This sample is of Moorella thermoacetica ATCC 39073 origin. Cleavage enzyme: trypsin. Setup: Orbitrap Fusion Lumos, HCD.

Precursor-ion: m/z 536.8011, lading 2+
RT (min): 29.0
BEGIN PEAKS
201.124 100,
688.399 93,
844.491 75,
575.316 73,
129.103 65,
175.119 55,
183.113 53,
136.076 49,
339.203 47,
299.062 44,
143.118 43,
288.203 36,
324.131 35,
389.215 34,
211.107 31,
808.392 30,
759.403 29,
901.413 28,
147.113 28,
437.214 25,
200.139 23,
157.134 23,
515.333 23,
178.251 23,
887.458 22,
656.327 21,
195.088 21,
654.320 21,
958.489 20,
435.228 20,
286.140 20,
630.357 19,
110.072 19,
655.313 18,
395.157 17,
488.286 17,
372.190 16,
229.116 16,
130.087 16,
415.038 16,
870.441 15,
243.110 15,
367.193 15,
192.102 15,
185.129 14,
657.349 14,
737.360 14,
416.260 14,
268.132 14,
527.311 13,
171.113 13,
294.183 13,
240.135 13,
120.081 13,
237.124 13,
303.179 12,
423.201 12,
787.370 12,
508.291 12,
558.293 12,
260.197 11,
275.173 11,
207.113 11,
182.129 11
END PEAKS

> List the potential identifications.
{"EVGVISVNQK": "highly likely"}

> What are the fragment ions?
147.113 y1, 275.173 y2, 389.215 y3, 488.286 y4, 575.316 y5, 688.399 y6, 844.491 y8, 229.116 b2, 286.140 b3, 129.103 y1-H2O, 130.087 y1-NH3, 372.190 y3-NH3, 558.293 y5-NH3, 211.107 b2-H2O, 268.132 b3-H2O, 201.124 a2
Another precursor seems to contribute: LAQEDVQIR [z=2] - 175.119 y1, 185.129 b2, 288.203 y2, 416.260 y3, 515.333 y4, 630.357 y5, 656.327 b6, 759.403 y6, 887.458 y7